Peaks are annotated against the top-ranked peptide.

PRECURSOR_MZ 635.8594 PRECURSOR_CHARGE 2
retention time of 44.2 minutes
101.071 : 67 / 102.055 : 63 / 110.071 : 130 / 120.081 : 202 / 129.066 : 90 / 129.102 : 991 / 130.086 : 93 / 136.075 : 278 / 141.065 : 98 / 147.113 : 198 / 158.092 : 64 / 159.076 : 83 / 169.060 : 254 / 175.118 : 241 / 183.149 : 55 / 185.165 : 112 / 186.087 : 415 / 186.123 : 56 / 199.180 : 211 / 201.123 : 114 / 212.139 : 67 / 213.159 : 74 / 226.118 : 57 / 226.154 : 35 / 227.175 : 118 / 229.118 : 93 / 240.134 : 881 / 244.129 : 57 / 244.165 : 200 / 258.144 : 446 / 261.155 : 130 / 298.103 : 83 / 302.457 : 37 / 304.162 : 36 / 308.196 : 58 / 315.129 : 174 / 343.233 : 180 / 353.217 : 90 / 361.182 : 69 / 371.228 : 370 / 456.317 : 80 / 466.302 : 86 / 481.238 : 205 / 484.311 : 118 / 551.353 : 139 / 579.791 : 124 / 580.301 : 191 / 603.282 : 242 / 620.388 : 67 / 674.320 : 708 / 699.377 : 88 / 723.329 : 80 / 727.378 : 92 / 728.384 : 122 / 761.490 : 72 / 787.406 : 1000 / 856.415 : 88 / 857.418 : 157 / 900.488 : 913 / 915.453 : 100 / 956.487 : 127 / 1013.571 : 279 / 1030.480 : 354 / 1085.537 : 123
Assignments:
  175.118 y1
  304.162 y2
  361.182 y3
  603.282 y5
  674.320 y6
  787.406 y7
  900.488 y8
  1013.571 y9
  159.076 b2
  258.144 b3
  371.228 b4
  484.311 b5
  158.092 y1-NH3
  141.065 b2-H2O
  240.134 b3-H2O
  353.217 b4-H2O
  466.302 b5-H2O
  343.233 a4
  456.317 a5
  185.165 int VI-CO
  199.180 int II-CO
  201.123 int TV
  213.159 int VI
  227.175 int II
  101.071 imm Q
  102.055 imm E
Top candidate: GTVIIIANQGER, 99%
Modifications: none; Error: +0.1 ppm; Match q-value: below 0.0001; Source protein: UTP--glucose-1-phosphate uridylyltransferase (100122586, A0A7M7GF71); Residues: 477-488; Protein's organism: Nasonia vitripennis; Residues the ladder does not order: G1-T2, N8-Q9
Likely co-fragmented peptide: GQEVEFVGYNK (2+), giving y1 147.113, b2 186.087, y2 261.155, b3 315.129, y4 481.238, y6 727.378, y7 856.415

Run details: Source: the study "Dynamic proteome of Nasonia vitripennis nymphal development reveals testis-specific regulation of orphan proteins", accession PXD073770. The origin of the sample is Nasonia vitripennis. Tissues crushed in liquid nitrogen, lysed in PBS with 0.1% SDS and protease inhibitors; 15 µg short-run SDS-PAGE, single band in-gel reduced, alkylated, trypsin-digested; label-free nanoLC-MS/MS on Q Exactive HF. Proteins were subjected to digestion with trypsin. Instrument used: Q Exactive HF.